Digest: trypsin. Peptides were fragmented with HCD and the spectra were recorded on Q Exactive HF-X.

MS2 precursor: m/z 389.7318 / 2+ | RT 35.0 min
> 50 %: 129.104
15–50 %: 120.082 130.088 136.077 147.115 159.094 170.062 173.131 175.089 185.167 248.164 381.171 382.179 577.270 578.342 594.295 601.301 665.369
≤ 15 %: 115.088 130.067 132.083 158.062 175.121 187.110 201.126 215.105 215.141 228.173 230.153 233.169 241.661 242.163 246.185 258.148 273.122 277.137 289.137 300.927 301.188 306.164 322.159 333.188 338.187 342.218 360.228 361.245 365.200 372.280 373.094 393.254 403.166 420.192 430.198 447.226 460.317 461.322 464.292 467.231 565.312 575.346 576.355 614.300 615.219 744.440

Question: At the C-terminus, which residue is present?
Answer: Lysine, K.

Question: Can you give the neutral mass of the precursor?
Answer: 777.449 Da, calculated as (m/z − 1.00728) × 2.

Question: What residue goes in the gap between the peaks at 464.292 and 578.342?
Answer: The interval measures 114.050 and matches asparagine (N), residue mass 114.043.

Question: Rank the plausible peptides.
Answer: LSNAFVK, probability 99%

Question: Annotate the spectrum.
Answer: {"F immonium": 120.08, "y1-H2O": 129.10, "y1-NH3": 130.09, "y1": 147.12, "a2": 173.13, "b2": 201.13, "y2-H2O": 228.17, "y2": 246.19, "internal-SNA": 273.12, "y6 2+": 333.19, "y3": 393.25, "internal-SNAF": 420.19, "y4": 464.29, "y5": 578.34, "y6": 665.37}

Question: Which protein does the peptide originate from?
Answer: Cyclic-di-AMP receptor (KII88_08770, A0AB35G1D3, Leuconostoc gelidum), residues 16 to 22 (shared; other genes: 1).

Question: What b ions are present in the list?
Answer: b2.

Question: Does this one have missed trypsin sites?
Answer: Zero.